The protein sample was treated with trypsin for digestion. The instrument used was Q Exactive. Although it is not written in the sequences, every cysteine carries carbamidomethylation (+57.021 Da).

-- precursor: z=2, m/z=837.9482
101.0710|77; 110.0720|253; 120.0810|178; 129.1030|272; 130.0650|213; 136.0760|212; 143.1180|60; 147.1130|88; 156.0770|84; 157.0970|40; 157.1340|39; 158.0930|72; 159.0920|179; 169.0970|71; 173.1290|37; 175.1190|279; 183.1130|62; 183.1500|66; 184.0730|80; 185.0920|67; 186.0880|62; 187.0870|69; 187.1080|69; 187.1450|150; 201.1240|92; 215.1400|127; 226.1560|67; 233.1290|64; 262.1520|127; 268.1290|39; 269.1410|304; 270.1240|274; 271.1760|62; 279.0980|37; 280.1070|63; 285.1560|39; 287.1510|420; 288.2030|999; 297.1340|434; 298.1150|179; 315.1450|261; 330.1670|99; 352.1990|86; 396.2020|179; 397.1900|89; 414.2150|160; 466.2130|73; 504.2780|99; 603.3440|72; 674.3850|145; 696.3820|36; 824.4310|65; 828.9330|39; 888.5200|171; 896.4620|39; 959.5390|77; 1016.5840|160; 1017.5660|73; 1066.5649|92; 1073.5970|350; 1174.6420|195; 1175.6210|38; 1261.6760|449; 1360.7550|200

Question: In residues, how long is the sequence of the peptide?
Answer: 16 residues long.

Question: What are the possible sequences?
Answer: QWVSTGGATLAVTDLR
Estimated probability: 0.99

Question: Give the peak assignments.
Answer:
ion	m/z
a(1)	101.07
y(1)-NH3	158.09
W immonium	159.09
internal VS-H2O	169.10
internal VT-CO	173.13
y(1)	175.12
internal VT-H2O	183.11
internal GGA	186.09
internal VS	187.11
internal TL-CO	187.15
internal VT	201.12
internal TL	215.14
y(2)-NH3	271.18
a(2)	287.15
y(2)	288.20
b(2)-H2O	297.13
b(2)-NH3	298.12
b(2)	315.15
internal TDL	330.17
b(3)-H2O	396.20
b(3)-NH3	397.19
b(3)	414.22
y(4)	504.28
y(5)	603.34
y(6)	674.39
p-H2O++	828.93
y(8)	888.52
y(10)	1016.58
y(11)	1073.60
y(12)	1174.64
y(13)	1261.68
y(14)	1360.76

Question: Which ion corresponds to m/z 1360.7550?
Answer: What appears at m/z 1360.7550 is y(14), namely the last 14 residues (VSTGGATLAVTDLR), charge 1+.

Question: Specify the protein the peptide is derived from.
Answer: WD repeat-containing protein jip5 (jip5, Q7S4F7), residues 191 to 206.

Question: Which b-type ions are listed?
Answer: b2 and b3.